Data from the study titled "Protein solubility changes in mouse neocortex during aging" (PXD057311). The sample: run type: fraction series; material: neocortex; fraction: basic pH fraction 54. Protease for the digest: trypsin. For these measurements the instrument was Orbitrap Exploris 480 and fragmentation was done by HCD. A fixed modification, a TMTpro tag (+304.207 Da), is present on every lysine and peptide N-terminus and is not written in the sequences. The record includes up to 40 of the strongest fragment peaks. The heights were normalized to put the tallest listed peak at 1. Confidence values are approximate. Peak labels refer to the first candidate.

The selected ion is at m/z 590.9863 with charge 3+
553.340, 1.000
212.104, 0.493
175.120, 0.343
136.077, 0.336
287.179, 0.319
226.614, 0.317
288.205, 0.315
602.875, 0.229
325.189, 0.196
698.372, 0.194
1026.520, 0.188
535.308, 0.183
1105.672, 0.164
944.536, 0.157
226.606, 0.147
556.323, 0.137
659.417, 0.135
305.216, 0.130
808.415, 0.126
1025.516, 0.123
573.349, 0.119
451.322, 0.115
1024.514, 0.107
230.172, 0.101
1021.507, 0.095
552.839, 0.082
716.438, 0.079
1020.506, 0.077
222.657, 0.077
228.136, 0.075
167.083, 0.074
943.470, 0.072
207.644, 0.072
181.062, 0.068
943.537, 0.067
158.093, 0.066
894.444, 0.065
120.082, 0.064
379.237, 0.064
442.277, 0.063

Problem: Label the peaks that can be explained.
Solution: y1 (175.120); y2 (288.205); y3^2+ (222.657); y4 (573.349); y4^2+ (287.179); b2 (535.308); b3 (698.372); y1-NH3 (158.093); y4-NH3 (556.323); y8-NH3 (943.470); Imm-Y (136.077); intact tag (305.216)

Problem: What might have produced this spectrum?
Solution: TEYLSNADERLR
Probability: 99%
Could also be: -

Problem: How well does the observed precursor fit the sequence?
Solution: A theoretical m/z of 590.9817 puts the error at +7.8 ppm.

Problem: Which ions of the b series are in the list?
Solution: b2 and b3.

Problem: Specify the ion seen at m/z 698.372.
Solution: The signal at m/z 698.372 is annotated b3: the first 3 residues (TEY), charge 1+.

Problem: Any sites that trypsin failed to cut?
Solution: 1; cleavage was missed after R10.